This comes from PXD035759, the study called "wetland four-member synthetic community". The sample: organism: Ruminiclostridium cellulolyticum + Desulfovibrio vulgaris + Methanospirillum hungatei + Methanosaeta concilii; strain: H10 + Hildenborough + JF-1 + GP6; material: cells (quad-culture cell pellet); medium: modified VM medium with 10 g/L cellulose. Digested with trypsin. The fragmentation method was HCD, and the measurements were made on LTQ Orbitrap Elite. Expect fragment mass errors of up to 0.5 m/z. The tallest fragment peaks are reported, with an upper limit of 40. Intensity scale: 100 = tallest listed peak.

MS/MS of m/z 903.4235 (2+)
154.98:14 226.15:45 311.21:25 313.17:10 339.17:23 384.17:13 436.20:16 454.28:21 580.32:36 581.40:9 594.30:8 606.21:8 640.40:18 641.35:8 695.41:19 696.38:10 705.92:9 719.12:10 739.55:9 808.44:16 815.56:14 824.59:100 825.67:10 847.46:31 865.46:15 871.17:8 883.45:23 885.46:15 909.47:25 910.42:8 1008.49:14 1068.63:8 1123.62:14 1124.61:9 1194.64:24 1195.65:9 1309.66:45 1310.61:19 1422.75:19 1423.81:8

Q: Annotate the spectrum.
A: b4 313.17, b5 384.17, y4 436.20, y6 580.32, y6+i 581.40, b7-H2O 594.30, y7 695.41, y7+i 696.38, y8 808.44, y17-H2O²⁺ 815.56, y17²⁺ 824.59, y9 909.47, y9+i 910.42, y10 1008.49, y11 1123.62, y11+i 1124.61, y12 1194.64, y12+i 1195.65, y13 1309.66, y13+i 1310.61, y14 1422.75, y14+i 1423.81

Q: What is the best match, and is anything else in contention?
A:
* ASPGAIDADVTLDGSKSSD (0.99)